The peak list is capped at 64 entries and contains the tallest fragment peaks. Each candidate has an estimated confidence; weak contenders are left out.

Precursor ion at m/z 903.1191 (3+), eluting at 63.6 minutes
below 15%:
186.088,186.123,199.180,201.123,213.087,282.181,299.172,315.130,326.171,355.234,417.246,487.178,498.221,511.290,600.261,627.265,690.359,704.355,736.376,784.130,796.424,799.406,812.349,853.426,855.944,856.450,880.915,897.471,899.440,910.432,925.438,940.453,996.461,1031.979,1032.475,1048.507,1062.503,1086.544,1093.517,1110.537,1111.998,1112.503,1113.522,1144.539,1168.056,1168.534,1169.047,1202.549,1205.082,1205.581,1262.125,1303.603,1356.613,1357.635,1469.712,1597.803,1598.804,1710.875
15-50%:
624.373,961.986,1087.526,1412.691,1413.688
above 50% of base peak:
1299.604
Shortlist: {"ALIGQEGDPDLK(cm)LPDFSYC(cam)ILER": "likely, 75%"}
Fragment assignments:
186.088: internal GQ
213.087: internal DP
299.172: internal IGQ
315.130: internal GQE
326.171: internal PDL
355.234: b_4
417.246: y_3
690.359: y_5
853.426: y_6
856.450: y_13^2
940.453: y_7
996.461: b_10
1048.507: y_17^2
1087.526: y_8
1168.056: y_19-H2O^2
1168.534: y_19-NH3^2
1202.549: y_9
1205.581: y_20^2
1262.125: y_21^2
1299.604: y_10
1412.691: y_11
1413.688: y_11 M+1
1598.804: y_12

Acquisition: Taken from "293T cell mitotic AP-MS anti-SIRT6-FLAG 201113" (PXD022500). The sample derives from Homo sapiens. Sample details: strain: HEK293T; material: cells; treatment: paclitaxel (mitotic arrest); time: mitosis; medium: DMEM with 10% fetal bovine serum; extract: anti-FLAG immunoprecipitation, in-gel digest. For digestion, trypsin was used. Fragment spectra were generated by HCD and measured on Q Exactive HF.